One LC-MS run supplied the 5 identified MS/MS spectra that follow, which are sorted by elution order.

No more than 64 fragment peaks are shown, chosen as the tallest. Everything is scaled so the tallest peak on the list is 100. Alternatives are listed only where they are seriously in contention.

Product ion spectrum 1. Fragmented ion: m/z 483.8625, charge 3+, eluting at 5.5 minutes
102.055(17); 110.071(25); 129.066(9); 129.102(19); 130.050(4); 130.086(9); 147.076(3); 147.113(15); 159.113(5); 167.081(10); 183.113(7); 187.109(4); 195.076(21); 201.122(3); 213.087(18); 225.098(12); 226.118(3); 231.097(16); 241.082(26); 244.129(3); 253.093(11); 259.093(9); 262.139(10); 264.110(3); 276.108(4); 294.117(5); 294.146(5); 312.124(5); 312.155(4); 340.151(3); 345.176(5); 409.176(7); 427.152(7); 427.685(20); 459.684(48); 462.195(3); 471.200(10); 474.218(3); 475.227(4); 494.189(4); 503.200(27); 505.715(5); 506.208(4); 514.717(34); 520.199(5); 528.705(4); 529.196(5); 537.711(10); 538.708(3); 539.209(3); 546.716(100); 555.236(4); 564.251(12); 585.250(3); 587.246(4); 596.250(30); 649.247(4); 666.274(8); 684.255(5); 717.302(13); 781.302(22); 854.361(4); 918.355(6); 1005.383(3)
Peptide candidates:
1. EEVSSHDQEM[Oxidation]DK	90%
Species: Homo sapiens
Peak annotations: {"102.055": "a1", "110.071": "immonium H", "129.102": "y1-H2O", "130.086": "y1-NH3", "147.113": "y1", "159.113": "int(VS-CO)", "187.109": "int(VS)", "225.098": "int(SH)", "231.097": "a2", "241.082": "b2-H2O", "244.129": "y2-H2O", "253.093": "int(HD)", "259.093": "b2", "262.139": "y2", "340.151": "b3-H2O", "345.176": "y3-CH4SO", "409.176": "y3", "427.685": "y7-CH4SO++", "459.684": "y7++", "471.200": "y8-CH4SO++", "474.218": "y4-CH4SO", "503.200": "y8++", "514.717": "y9-CH4SO++", "537.711": "y9-H2O++", "546.716": "y9++", "564.251": "y10-CH4SO++", "587.246": "y10-H2O++", "596.250": "y10++", "649.247": "y5-NH3", "666.274": "y5", "717.302": "y6-CH4SO", "781.302": "y6", "854.361": "y7-CH4SO", "918.355": "y7", "1005.383": "y8"}

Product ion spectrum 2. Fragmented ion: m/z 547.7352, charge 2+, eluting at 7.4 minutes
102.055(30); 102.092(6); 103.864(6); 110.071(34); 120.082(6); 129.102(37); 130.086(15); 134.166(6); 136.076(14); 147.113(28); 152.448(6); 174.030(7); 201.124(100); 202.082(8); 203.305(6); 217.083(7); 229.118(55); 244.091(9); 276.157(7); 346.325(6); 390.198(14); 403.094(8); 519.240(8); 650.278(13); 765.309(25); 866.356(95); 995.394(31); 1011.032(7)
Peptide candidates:
1. VETDMENEK	99%
Species: Homo sapiens
Peak annotations: {"102.055": "immonium E", "129.102": "y1-H2O", "130.086": "y1-NH3", "147.113": "y1", "201.124": "a2", "217.083": "int(TD)", "229.118": "b2", "244.091": "int(EN)", "276.157": "y2", "390.198": "y3", "519.240": "y4", "650.278": "y5", "765.309": "y6", "866.356": "y7", "995.394": "y8"}

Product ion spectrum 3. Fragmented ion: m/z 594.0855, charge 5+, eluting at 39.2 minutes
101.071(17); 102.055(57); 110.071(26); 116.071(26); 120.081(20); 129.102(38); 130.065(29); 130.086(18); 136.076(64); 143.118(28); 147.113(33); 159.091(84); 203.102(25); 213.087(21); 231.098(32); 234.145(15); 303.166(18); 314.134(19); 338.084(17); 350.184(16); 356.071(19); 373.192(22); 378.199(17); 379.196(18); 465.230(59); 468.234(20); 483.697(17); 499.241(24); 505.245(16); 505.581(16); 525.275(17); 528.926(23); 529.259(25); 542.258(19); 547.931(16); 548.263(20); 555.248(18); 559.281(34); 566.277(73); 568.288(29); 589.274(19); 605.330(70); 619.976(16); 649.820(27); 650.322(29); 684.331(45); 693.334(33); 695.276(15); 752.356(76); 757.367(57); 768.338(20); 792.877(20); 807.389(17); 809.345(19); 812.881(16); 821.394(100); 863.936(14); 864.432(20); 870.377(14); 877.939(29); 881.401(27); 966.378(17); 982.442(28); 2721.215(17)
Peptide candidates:
1. QRRVEHNQSYSQAGITETEWTSGSSK	99%
Species: Homo sapiens
Peak annotations: {"101.071": "a1", "102.055": "immonium E", "110.071": "immonium H", "129.102": "y1-H2O", "130.086": "y1-NH3", "136.076": "immonium Y", "147.113": "y1", "159.091": "immonium W", "203.102": "int(TE-CO)", "213.087": "int(TE-H2O)", "231.098": "int(TE)", "234.145": "y2", "303.166": "y3-H2O", "350.184": "b8+++", "378.199": "y4", "379.196": "b9+++", "465.230": "y5", "505.245": "b12+++", "505.581": "b12+++ isotope", "528.926": "b13+++", "529.259": "b13+++ isotope", "547.931": "b14+++", "548.263": "y6-H2O", "559.281": "b9-H2O++", "566.277": "y6", "568.288": "b9++", "649.820": "b10++", "650.322": "b10++ isotope", "684.331": "b11-H2O++", "693.334": "b11++", "752.356": "y7", "757.367": "b12++", "792.877": "b13++", "812.881": "b14-NH3++", "821.394": "b14++", "877.939": "b15++", "881.401": "y8", "982.442": "y9"}

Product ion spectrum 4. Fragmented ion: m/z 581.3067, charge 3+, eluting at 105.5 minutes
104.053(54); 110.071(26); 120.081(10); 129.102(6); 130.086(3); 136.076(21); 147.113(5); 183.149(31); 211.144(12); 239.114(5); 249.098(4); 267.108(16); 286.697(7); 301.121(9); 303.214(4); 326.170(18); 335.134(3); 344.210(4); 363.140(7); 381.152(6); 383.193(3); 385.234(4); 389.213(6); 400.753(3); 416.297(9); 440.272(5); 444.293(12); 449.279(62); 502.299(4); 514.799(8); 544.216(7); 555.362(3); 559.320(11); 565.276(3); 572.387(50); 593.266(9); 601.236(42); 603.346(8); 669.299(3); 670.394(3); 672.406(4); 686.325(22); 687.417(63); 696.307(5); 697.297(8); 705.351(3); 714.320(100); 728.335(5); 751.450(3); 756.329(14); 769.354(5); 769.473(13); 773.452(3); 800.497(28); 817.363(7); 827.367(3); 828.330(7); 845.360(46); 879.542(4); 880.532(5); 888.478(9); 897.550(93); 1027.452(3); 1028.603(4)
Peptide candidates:
1. HENYGLMPLN[Deamidated]GVLRK	99%
Species: Homo sapiens
Peak annotations: {"104.053": "immonium M", "110.071": "immonium H", "129.102": "y1-H2O", "130.086": "y1-NH3", "136.076": "immonium Y", "147.113": "y1", "183.149": "int(PL-CO)", "211.144": "int(PL)", "239.114": "a2", "249.098": "b2-H2O", "267.108": "b2", "286.697": "y5++", "301.121": "b5++", "303.214": "y2", "326.170": "int(PLN[Deamidated])", "335.134": "int(NYG)", "344.210": "y6++", "363.140": "b3-H2O", "381.152": "b3", "383.193": "int(PLN[Deamidated]G)", "400.753": "y7++", "416.297": "y3", "449.279": "y8++", "514.799": "y9++", "544.216": "b4", "555.362": "y5-NH3", "572.387": "y5", "601.236": "b5", "670.394": "y6-NH3", "686.325": "a6", "687.417": "y6", "696.307": "b6-H2O", "697.297": "b6-NH3", "714.320": "b6", "800.497": "y7", "817.363": "a7", "828.330": "b7-NH3", "845.360": "b7", "880.532": "y8-NH3", "897.550": "y8"}

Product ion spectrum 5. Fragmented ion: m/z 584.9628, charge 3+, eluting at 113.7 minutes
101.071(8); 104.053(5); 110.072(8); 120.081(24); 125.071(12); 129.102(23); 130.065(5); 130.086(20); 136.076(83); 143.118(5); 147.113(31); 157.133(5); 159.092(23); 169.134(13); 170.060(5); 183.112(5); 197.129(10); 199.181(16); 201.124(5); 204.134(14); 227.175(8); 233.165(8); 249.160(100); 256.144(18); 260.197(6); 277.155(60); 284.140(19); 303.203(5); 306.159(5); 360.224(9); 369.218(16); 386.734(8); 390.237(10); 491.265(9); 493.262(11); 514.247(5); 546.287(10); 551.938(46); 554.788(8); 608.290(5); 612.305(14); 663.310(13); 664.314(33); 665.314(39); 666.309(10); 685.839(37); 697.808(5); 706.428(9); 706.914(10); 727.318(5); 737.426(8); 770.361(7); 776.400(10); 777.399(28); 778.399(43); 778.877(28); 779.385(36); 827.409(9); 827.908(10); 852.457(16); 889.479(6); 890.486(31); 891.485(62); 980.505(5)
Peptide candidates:
1. VPWFDQQN[Deamidated]GRTYLK	99%
Species: Homo sapiens
Peak annotations: {"101.071": "immonium Q", "120.081": "immonium F", "129.102": "y1-H2O", "130.086": "y1-NH3", "136.076": "immonium Y", "147.113": "y1", "159.092": "immonium W", "169.134": "a2", "197.129": "b2", "260.197": "y2", "369.218": "y6++", "551.938": "y13+++", "554.788": "y9++", "612.305": "y10++", "685.839": "y11++", "737.426": "y6", "770.361": "y12-NH3++", "778.877": "y12++", "779.385": "y12++ isotope", "827.409": "y13++", "827.908": "y13++ isotope", "852.457": "y7", "980.505": "y8"}

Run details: Sample source (organism): Homo sapiens. Sample details: method: Q Exactive, LC-MS/MS. Digest: trypsin. The spectra were recorded with HCD fragmentation.